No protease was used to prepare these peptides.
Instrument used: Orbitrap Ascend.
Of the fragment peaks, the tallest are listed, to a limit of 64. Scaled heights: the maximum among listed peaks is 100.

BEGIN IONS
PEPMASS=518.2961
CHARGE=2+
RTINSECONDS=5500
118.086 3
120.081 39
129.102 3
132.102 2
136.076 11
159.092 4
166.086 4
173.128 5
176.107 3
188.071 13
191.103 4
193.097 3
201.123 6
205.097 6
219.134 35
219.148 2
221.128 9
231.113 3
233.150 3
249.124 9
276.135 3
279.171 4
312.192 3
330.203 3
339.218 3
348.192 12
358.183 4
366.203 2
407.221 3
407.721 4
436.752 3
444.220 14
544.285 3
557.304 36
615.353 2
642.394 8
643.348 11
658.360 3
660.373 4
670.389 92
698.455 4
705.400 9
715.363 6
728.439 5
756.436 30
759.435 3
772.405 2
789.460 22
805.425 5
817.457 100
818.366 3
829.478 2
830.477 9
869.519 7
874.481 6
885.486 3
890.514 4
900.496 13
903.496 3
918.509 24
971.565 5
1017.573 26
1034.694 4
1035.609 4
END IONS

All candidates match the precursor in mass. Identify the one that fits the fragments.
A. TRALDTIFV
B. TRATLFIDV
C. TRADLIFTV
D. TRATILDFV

Answer: C, TRADLIFTV. Matches (b and y ions) = 4 for A, 2 for B, 8 for C and 2 for D.

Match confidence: 99%
Explained peaks:
118.086: y1
120.081: imm(F)
201.123: y2-H2O
219.134: y2
221.128: internal FT-CO
231.113: internal FT-H2O
249.124: internal FT
348.192: y3-H2O
366.203: y3
444.220: b4
557.304: b5
642.394: a6
670.389: b6
789.460: a7
817.457: b7
890.514: a8
900.496: b8-H2O
918.509: b8